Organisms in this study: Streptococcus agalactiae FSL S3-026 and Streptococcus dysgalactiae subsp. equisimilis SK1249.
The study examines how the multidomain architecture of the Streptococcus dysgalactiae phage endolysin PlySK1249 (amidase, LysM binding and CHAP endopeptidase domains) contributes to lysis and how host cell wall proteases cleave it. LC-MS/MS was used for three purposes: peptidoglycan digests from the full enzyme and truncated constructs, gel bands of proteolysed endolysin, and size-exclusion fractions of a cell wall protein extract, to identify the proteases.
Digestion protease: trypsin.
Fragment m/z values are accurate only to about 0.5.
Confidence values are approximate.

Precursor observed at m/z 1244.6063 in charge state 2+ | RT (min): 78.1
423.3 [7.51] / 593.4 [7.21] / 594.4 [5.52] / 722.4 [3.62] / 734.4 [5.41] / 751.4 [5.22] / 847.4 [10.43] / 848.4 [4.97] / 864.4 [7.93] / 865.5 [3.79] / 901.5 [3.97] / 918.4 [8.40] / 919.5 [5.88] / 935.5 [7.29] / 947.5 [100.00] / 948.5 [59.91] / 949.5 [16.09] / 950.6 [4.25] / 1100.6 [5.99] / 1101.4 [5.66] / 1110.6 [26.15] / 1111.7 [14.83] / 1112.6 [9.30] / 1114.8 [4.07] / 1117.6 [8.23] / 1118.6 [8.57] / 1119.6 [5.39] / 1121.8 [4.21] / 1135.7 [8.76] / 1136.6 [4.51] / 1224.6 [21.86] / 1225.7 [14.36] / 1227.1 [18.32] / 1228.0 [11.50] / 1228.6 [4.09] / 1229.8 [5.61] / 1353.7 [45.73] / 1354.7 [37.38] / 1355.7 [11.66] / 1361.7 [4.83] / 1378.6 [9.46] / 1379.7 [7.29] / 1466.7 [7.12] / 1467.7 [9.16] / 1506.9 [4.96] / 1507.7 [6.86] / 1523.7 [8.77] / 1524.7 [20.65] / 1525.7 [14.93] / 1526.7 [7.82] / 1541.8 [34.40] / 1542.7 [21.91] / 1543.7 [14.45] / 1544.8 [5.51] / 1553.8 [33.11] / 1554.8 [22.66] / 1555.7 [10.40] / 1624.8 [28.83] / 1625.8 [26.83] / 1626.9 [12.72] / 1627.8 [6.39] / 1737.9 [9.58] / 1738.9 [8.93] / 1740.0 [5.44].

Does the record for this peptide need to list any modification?
No, none to report.

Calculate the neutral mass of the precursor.
In daltons, 2487.198, from (m/z − 1.00728) × 2.

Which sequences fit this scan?
* MDLNNYIASIENYPQEGITFR (good)

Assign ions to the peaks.
423.3 y3 | 593.4 y5 | 722.4 y6 | 751.4 b6 | 847.4 b7-NH3 | 848.4 b7-NH3 isotope | 864.4 b7 | 865.5 b7 isotope | 918.4 b8-NH3 | 919.5 b8-NH3 isotope | 935.5 b8 | 947.5 y8 | 948.5 y8 isotope | 1110.6 y9 | 1111.7 y9 isotope | 1117.6 b10-H2O | 1121.8 y19++ | 1135.7 b10 | 1136.6 b10 isotope | 1224.6 y10 | 1225.7 y10 isotope | 1353.7 y11 | 1354.7 y11 isotope | 1361.7 b12-NH3 | 1378.6 b12 | 1379.7 b12 isotope | 1466.7 y12 | 1523.7 b13-H2O | 1524.7 b13-NH3 | 1525.7 b13-NH3 isotope | 1541.8 b13 | 1542.7 b13 isotope | 1553.8 y13 | 1554.8 y13 isotope | 1624.8 y14 | 1625.8 y14 isotope | 1737.9 y15 | 1738.9 y15 isotope

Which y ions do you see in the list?
y3, y5, y6, y8, y9, y10, y11, y12, y13, y14, y15 and y19.

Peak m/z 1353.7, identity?
The ion observed at m/z 1353.7 is y11. It represents the last 11 residues (ENYPQEGITFR), charge 1+.

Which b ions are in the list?
b6, b7, b8, b10, b12 and b13.

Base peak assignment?
At m/z 947.5 the ion is y8, which denotes the last 8 residues (PQEGITFR), charge 1+.